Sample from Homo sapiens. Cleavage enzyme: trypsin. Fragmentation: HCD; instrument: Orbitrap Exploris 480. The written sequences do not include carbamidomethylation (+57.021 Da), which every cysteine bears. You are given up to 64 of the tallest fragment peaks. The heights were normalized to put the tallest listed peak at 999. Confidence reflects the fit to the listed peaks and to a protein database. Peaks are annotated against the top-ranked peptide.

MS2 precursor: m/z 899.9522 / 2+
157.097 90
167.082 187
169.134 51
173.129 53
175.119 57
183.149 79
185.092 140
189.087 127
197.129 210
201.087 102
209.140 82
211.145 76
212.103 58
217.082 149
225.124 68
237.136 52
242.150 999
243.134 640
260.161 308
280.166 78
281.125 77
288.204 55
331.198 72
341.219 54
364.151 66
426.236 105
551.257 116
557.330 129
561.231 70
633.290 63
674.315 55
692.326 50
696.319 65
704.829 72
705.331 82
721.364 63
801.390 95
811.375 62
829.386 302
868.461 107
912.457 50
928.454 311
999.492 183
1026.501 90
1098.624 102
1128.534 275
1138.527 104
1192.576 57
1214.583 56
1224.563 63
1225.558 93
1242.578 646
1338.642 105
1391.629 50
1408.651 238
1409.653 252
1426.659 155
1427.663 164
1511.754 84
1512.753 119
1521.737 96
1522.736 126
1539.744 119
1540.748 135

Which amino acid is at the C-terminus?
Residue: leucine or isoleucine (L/I).

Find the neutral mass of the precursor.
First m/z − 1.00728, then × 2: 1797.890 Da.

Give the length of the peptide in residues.
17 residues in total.

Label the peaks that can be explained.
260.16	y2 +QL
557.33	y5 +PSI
217.08	b2 +SE
692.33	b7
829.39	b8 +H
928.45	b9 +V
999.49	b10 +A
1128.53	b11 +E
1242.58	b12 +N
1426.66	b14 +PS
1539.74	b15 +I
242.15	y2-H2O
243.13	y2-NH3
561.23	b6-H2O
674.32	b7-H2O
811.38	b8-H2O
1224.56	b12-H2O
1225.56	b12-NH3
1408.65	b14-H2O
704.83	b14-H2O(2+)
1521.74	b15-H2O
189.09	a2
801.39	a8
1214.58	a12
1511.75	a15
157.10	int PS-CO
167.08	int PS-H2O
185.09	int PS
201.09	int AE
209.14	int HV-CO
212.10	int NP
237.14	int HV
426.24	int PSIQ
705.33	b14-H2O(2+) iso1
1409.65	b14-H2O iso1
1427.66	b14 iso1
1512.75	a15 iso1
1522.74	b15-H2O iso1
1540.75	b15 iso1

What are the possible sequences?
SEGTFGIHVAENPSIQL - 99%

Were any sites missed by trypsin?
The peptide contains none.